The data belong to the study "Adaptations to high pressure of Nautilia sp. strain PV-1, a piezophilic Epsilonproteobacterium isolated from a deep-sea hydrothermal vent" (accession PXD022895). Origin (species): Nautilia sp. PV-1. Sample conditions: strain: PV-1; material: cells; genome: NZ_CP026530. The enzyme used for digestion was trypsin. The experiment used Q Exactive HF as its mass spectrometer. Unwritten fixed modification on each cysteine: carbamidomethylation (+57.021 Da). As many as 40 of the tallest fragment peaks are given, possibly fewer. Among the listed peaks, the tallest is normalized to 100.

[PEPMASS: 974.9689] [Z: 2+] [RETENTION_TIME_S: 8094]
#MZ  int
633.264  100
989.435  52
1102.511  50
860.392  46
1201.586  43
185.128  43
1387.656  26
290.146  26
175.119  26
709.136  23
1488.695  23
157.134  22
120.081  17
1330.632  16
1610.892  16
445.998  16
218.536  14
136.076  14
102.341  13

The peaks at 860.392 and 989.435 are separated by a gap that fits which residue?
For a gap of 129.043, the match is glutamate (E), with residue mass 129.043.

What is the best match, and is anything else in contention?
ALEFTGEVIENLPMDDR, secure

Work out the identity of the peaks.
175.119  y1
290.146  y2
633.264  y5
860.392  y7
989.435  y8
1102.511  y9
1201.586  y10
1330.632  y11
1387.656  y12
1488.695  y13
185.128  b2
157.134  a2
120.081  immonium F

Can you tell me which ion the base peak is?
For m/z 633.264, the assignment is y5: the last 5 residues (PMDDR), charge 1+.

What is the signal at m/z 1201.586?
You are looking at y10 at m/z 1201.586, which corresponds to the last 10 residues (VIENLPMDDR), charge 1+.

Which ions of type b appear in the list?
b2.

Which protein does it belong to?
3-isopropylmalate dehydratase large subunit (leuC, B9L6Y8, Nautilia profundicola), residues 194 to 210.